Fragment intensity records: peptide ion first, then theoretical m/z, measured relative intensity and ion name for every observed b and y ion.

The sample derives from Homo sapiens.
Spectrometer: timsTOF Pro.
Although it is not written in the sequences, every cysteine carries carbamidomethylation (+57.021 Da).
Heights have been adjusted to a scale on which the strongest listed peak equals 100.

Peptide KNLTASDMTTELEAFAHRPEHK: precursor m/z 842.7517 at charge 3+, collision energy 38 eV
* 437.736 = 65 (y7 2+)
* 510.267 = 60 (y4)
* 511.270 = 92 (y8 2+)
* 666.368 = 52 (y5)
* 730.373 = 31 (b7)
* 803.427 = 91 (y6)
* 833.421 = 78 (y14 2+)
* 862.414 = 47 (b16 2+)
* 874.464 = 85 (y7)
* 898.941 = 55 (y15 2+)
* 930.943 = 52 (b17 2+)
* 956.455 = 61 (y16 2+)
* 962.461 = 27 (b9)
* 999.971 = 100 (y17 2+)
* 1021.533 = 66 (y8)
* 1035.489 = 90 (y18 2+)
* 1092.570 = 18 (y9)
* 1142.555 = 47 (y20 2+)
* 1199.576 = 48 (y21 2+)
* 1221.612 = 72 (y10)

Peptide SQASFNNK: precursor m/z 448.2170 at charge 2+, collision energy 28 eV
* 287.135 = 22 (b3)
* 374.167 = 28 (b4)
* 375.199 = 17 (y3)
* 522.267 = 100 (y4)
* 609.299 = 9 (y5)

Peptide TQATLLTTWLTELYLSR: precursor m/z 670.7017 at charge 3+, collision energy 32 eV
* 262.151 = 100 (y2)
* 375.235 = 76 (y3)
* 515.282 = 47 (b5)
* 538.298 = 59 (y4)
* 628.366 = 71 (b6)
* 651.382 = 60 (y5)
* 780.425 = 73 (y6)
* 881.473 = 51 (y7)
* 994.557 = 50 (y8)
* 1016.541 = 23 (b9)
* 1180.636 = 66 (y9)

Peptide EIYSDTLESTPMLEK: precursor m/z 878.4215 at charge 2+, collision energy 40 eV
* 608.256 = 53 (b5)
* 617.333 = 90 (y5)
* 709.304 = 44 (b6)
* 718.380 = 44 (y6)
* 805.412 = 100 (y7)
* 822.388 = 18 (b7)
* 934.455 = 15 (y8)
* 951.431 = 57 (b8)
* 1047.539 = 29 (y9)
* 1350.646 = 24 (y12)

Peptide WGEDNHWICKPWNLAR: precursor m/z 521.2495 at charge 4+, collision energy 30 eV
* 442.759 = 32 (y7 2+)
* 473.283 = 50 (y4)
* 488.178 = 25 (b4)
* 522.774 = 32 (y8 2+)
* 579.316 = 45 (y9 2+)
* 659.362 = 100 (y5)
* 672.356 = 34 (y10 2+)
* 739.279 = 43 (b6)
* 756.415 = 53 (y6)
* 884.510 = 33 (y7)
* 1044.541 = 41 (y8)
* 1157.625 = 38 (y9)

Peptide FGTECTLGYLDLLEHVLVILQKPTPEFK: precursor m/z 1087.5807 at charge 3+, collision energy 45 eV
* 600.853 = 100 (y10 2+)
* 718.377 = 81 (y6)
* 809.350 = 45 (b7)
* 866.371 = 60 (b8)
* 1060.112 = 51 (y18 2+)
* 1087.564 = 75 (b19 2+)
* 1087.615 = 57 (y9)
* 1116.654 = 64 (y19 2+)
* 1200.699 = 32 (y10)
* 1226.696 = 52 (y21 2+)
* 1412.851 = 6 (y12)

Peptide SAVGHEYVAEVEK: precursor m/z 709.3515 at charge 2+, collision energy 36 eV
* 276.155 = 61 (y2)
* 375.224 = 61 (y3)
* 452.225 = 84 (b5)
* 575.304 = 41 (y5)
* 581.268 = 44 (b6)
* 674.372 = 100 (y6)
* 744.331 = 73 (b7)
* 837.435 = 30 (y7)
* 843.400 = 71 (b8)
* 914.437 = 45 (b9)
* 966.478 = 50 (y8)
* 1043.479 = 31 (b10)
* 1142.548 = 41 (b11)
* 1160.558 = 32 (y10)
* 1259.627 = 25 (y11)
* 1271.590 = 34 (b12)

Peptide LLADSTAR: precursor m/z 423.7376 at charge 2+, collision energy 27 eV
* 347.204 = 62 (y3)
* 434.236 = 55 (y4)
* 549.263 = 53 (y5)
* 620.300 = 100 (y6)
* 672.356 = 28 (b7)
* 733.384 = 61 (y7)

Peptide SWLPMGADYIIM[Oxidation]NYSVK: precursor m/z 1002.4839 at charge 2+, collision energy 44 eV
* 274.119 = 100 (b2)
* 333.213 = 55 (y3)
* 387.203 = 72 (b3)
* 615.296 = 66 (b5)
* 672.317 = 79 (b6)
* 743.354 = 61 (b7)
* 870.439 = 7 (y7)
* 983.523 = 41 (y8)
* 1021.445 = 30 (b9)
* 1134.529 = 80 (b10)
* 1389.672 = 33 (y12)
* 1617.765 = 7 (y14)

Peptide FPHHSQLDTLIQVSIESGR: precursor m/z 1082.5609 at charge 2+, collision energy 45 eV
* 382.187 = 82 (b3)
* 606.278 = 36 (b5)
* 962.448 = 100 (b8)
* 988.542 = 41 (y9)
* 1202.674 = 59 (y11)
* 1317.701 = 31 (y12)

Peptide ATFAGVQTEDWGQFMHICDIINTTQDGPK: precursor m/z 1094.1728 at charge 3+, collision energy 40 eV
* 391.198 = 76 (b4)
* 448.219 = 65 (b5)
* 547.287 = 79 (b6)
* 675.346 = 42 (b7)
* 681.322 = 44 (y12 2+)
* 746.368 = 46 (y7)
* 776.394 = 30 (b8)
* 806.393 = 47 (y14 2+)
* 860.411 = 100 (y8)
* 871.914 = 49 (y15 2+)
* 905.436 = 40 (b9)
* 945.448 = 65 (y16 2+)
* 1086.579 = 28 (y10)
* 1206.543 = 34 (b11)
* 1211.054 = 40 (b21 2+)
* 1253.062 = 54 (y21 2+)
* 1263.564 = 28 (b12)
* 1303.586 = 41 (y22 2+)
* 1361.637 = 57 (y12)
* 1367.615 = 23 (y23 2+)
* 1369.123 = 63 (b24 2+)
* 1445.660 = 19 (y25 2+)
* 1481.179 = 63 (y26 2+)

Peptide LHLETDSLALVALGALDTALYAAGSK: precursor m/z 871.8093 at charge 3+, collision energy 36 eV
* 433.241 = 9 (y5)
* 490.756 = 63 (b9 2+)
* 547.298 = 50 (b10 2+)
* 596.304 = 21 (y6)
* 596.832 = 58 (b11 2+)
* 632.351 = 57 (b12 2+)
* 688.893 = 57 (b13 2+)
* 709.388 = 44 (y7)
* 717.404 = 77 (b14 2+)
* 752.922 = 44 (b15 2+)
* 760.920 = 100 (y16 2+)
* 780.425 = 19 (y8)
* 881.473 = 22 (y9)
* 917.501 = 29 (b18 2+)
* 980.505 = 48 (b9)
* 996.500 = 54 (y10)
* 1091.094 = 26 (b21 2+)
* 1093.589 = 31 (b10)
* 1109.584 = 23 (y11)
* 1180.621 = 44 (y12)
* 1192.657 = 27 (b11)
* 1237.642 = 30 (y13)
* 1263.694 = 36 (b12)